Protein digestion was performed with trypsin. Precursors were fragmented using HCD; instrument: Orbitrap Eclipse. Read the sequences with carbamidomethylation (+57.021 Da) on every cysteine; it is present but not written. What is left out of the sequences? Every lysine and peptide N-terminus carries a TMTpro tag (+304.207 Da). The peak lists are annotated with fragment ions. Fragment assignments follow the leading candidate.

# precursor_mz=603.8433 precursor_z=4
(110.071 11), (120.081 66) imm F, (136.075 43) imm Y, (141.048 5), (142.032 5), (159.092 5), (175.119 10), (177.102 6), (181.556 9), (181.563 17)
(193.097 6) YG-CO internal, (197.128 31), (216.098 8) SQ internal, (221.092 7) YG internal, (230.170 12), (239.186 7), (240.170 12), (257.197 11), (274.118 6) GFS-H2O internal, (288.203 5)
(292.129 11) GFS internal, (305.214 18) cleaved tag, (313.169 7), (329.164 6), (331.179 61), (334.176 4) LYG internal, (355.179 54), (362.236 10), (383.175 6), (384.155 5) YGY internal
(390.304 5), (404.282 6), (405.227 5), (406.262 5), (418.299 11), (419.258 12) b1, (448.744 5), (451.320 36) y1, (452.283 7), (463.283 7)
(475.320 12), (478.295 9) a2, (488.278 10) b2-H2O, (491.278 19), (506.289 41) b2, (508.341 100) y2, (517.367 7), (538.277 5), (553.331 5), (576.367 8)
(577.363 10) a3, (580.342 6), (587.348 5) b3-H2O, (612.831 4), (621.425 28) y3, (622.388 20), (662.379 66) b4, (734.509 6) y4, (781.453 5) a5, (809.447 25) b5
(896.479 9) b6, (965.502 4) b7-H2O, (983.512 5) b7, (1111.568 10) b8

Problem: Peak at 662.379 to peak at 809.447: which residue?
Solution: Taking the difference yields 147.068, in agreement with phenylalanine (F), residue mass 147.068.

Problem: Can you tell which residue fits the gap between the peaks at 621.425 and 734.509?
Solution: The residue mass of leucine or isoleucine (L/I) is 113.084, which matches the gap of 113.084.

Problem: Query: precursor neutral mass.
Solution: Multiplying (m/z − 1.00728) by 4 gives a neutral mass of 2411.344 Da.

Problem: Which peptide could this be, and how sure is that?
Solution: NSVGFSSQLYGYALLGK
Assignment confidence: 99%

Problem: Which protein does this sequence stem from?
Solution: Small ribosomal subunit protein mS27 (MRPS27, Q92552), residues 217 to 233.

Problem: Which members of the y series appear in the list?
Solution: y1, y2, y3 and y4.

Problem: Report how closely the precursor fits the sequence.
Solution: The calculated m/z comes out at 603.8409, for an error of +3.9 ppm.

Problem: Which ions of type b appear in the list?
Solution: b1, b2, b4, b5, b6, b7 and b8.